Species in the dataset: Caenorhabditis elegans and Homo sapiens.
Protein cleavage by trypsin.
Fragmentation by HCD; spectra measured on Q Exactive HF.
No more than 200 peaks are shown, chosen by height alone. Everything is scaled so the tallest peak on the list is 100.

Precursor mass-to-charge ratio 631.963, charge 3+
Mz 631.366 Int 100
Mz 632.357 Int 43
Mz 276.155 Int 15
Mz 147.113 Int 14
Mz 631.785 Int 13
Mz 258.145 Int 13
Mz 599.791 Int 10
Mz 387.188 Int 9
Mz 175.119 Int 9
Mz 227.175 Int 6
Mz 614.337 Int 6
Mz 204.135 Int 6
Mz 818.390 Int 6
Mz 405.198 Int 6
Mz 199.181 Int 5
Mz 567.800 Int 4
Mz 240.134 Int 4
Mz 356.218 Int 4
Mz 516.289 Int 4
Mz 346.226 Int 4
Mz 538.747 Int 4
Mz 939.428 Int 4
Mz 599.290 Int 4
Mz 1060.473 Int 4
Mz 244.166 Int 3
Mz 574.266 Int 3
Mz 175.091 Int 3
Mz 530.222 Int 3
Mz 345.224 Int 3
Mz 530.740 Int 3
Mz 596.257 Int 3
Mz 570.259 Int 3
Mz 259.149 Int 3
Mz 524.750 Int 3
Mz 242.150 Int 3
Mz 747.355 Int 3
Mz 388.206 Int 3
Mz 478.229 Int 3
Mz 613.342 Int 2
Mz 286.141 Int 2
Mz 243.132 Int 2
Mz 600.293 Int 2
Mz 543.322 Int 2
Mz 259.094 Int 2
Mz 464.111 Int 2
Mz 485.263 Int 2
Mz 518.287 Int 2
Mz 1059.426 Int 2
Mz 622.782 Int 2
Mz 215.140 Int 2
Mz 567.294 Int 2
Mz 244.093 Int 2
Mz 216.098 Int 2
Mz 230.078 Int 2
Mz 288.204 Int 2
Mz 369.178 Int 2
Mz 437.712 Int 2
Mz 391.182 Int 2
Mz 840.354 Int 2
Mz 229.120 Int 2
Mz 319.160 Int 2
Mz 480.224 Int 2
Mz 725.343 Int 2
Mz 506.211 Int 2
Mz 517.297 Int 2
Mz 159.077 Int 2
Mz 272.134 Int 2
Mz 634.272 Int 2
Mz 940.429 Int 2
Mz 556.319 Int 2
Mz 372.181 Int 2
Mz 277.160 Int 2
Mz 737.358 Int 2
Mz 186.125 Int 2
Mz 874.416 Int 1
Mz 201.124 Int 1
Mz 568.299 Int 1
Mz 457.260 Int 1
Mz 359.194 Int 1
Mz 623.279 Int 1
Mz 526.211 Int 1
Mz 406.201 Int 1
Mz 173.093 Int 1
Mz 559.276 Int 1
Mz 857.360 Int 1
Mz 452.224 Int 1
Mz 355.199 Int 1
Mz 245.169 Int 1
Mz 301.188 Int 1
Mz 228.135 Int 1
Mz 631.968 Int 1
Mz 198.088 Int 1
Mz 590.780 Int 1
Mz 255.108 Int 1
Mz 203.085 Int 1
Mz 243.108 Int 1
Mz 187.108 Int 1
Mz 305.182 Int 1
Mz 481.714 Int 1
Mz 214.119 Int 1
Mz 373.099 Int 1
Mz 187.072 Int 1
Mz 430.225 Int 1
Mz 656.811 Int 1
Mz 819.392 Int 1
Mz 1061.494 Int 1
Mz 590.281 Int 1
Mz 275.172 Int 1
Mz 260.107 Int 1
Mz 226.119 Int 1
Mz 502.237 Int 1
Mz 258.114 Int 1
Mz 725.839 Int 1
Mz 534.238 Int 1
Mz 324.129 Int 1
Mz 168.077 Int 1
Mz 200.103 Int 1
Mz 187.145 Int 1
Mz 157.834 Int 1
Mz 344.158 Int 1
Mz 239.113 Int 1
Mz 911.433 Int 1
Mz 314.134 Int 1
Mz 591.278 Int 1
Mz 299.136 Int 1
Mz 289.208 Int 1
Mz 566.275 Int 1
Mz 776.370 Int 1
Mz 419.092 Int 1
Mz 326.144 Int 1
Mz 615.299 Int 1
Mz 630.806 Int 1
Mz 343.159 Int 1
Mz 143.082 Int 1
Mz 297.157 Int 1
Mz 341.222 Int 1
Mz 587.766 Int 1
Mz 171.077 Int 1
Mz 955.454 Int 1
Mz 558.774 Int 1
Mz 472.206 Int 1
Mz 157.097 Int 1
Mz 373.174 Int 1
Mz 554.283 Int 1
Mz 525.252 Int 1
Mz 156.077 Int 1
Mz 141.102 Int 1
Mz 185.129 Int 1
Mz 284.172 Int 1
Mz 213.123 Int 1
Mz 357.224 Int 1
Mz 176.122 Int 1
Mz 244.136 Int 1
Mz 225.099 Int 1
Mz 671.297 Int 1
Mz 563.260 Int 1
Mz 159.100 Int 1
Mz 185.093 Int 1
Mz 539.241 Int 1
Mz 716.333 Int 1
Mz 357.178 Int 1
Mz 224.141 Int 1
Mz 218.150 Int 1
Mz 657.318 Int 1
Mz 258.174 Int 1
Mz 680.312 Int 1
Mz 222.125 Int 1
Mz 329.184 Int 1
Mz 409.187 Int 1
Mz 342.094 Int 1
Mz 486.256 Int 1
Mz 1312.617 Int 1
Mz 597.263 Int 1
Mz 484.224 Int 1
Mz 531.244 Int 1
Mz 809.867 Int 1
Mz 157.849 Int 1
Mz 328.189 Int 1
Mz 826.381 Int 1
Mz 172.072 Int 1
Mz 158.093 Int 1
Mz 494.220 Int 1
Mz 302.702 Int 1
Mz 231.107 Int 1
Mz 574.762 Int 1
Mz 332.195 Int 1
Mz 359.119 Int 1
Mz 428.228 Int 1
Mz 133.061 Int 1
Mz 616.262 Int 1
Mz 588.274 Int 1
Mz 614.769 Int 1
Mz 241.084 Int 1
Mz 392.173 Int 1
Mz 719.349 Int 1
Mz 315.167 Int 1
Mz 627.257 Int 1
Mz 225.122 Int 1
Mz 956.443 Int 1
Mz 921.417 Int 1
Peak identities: 147.113 (y1), 276.155 (y2), 391.182 (y3), 506.211 (y4), 634.272 (y5), 747.355 (y6), 818.390 (y7), 955.454 (y8), 478.229 (y8 2+), 1312.617 (y12), 656.811 (y12 2+), 725.343 (y13 2+), 826.381 (y15 2+), 243.108 (b3), 344.158 (b4), 840.354 (b9), 939.428 (b10), 538.747 (b11 2+), 574.266 (b12 2+), 809.867 (b16 2+), 258.145 (y2-H2O), 373.174 (y3-H2O), 616.262 (y5-H2O), 716.333 (y13-H2O 2+), 225.099 (b3-H2O), 326.144 (b4-H2O), 921.417 (b10-H2O), 911.433 (a10), 357.178 (int(IQD)), 359.119 (int(QDD)), 472.206 (int(IQDD)), 259.149 (y2-H2O 13C), 277.160 (y2 13C), 574.762 (b12 2+ 13C), 657.318 (y12 2+ 13C), 725.839 (y13 2+ 13C), 819.392 (y7 13C), 940.429 (b10 13C)
Ranked matches:
1) AGNTTHSGNVHAIQDDEK, very strong, 99%
Explained intensity: 18% | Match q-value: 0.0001 | Stretches of unproven order: A1-N3, S7-N9